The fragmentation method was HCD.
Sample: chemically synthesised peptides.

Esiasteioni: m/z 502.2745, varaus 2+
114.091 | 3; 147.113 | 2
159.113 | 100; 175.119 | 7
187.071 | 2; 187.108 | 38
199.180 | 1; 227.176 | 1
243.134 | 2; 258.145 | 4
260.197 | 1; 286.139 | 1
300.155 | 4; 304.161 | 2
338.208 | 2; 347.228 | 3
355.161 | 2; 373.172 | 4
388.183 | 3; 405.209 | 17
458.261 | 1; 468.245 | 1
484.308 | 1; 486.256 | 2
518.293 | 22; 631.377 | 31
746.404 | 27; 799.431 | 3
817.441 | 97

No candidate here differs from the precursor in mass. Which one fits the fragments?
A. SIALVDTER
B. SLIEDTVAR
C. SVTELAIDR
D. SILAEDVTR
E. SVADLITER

E

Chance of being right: 99%
What each peak is:
159.11 a2
175.12 y1
187.07 AD internal
187.11 b2
199.18 LI-CO internal
227.18 LI internal
258.15 b3
286.14 VAD internal
300.16 ADL internal
304.16 y2
355.16 b4-H2O
373.17 b4
388.18 y3-NH3
405.21 y3
458.26 a5
468.25 b5-H2O
486.26 b5
518.29 y4
631.38 y5
746.40 y6
799.43 y7-H2O
817.44 y7